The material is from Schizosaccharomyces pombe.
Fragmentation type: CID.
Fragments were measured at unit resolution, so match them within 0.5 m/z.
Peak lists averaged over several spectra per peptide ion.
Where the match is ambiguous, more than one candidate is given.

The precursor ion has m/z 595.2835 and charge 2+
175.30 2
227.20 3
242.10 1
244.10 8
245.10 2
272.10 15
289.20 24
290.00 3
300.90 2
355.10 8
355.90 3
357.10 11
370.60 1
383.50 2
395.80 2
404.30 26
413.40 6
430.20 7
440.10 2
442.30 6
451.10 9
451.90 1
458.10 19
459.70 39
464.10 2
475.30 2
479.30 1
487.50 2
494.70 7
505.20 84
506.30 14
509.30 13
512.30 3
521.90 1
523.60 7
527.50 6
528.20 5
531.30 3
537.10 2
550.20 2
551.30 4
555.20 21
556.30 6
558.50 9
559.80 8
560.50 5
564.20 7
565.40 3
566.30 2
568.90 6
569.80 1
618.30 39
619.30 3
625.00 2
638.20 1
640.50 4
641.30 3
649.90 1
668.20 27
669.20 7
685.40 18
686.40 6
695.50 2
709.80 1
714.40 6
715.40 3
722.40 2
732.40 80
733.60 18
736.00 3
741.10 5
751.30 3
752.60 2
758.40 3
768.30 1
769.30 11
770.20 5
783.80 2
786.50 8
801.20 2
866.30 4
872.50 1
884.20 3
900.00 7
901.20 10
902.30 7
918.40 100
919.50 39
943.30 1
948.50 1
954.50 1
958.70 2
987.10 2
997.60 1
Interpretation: DGVWNLTDNR
Match probability: 0.99
Modifications: none | Formula: C50H76N16O18 | Theoretical neutral mass: 1188.5523 Da | Intensity explained: 75% | Bonds covered: 7 of 9 | Protein match: Pre-mRNA-splicing factor spp42 (spp42, O14187) | Position in protein: 1235-1244 | Organism: Schizosaccharomyces pombe | Order not shown by the fragments: D1-G2, N9-R10
Peaks accounted for: {"289.20": "y2 +NR", "404.30": "y3 +D", "505.20": "y4 +T", "618.30": "y5 +L", "732.40": "y6 +N", "918.40": "y7 +W", "459.70": "y7++", "509.30": "y8++ +V", "272.10": "b3 +DGV", "458.10": "b4 +W", "685.40": "b6 +NL", "786.50": "b7 +T", "901.20": "b8 +D", "714.40": "y6-H2O", "555.20": "b5-NH3", "668.20": "b6-NH3", "769.30": "b7-NH3", "244.10": "a3", "430.20": "a4", "506.30": "y4 13C", "556.30": "b5-NH3 13C", "619.30": "y5 13C", "669.20": "b6-NH3 13C", "686.40": "b6 13C", "733.60": "y6 13C", "770.20": "b7-NH3 13C", "902.30": "b8 13C", "919.50": "y7 13C"}